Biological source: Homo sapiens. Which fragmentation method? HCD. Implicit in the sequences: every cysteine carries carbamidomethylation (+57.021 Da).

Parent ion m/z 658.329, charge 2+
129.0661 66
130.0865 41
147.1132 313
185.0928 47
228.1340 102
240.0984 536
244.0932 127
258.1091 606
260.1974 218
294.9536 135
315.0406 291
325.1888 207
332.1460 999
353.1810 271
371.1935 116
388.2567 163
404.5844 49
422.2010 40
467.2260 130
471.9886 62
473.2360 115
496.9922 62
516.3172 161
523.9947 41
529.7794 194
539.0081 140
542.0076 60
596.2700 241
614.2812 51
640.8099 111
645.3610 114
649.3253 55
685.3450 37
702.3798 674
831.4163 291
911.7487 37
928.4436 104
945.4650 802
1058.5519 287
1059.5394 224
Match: EQINEGEQQLK
Match confidence: secure, 99%
Taxon: Homo sapiens
Residues whose order the peaks leave open: E1-Q2
Annotation:
y1	147.1132
y2	260.1974
y3	388.2567
y4	516.3172
y5	645.3610
y6	702.3798
y7	831.4163
y8	945.4650
y8++	473.2360
y9	1058.5519
y9++	529.7794
b2	258.1091
b3	371.1935
b5	614.2812
y1-NH3	130.0865
y8-NH3	928.4436
b2-H2O	240.0984
b3-H2O	353.1810
b4-H2O	467.2260
b5-H2O	596.2700
precursor-H2O++	649.3253
internal-IN	228.1340
internal-NE	244.0932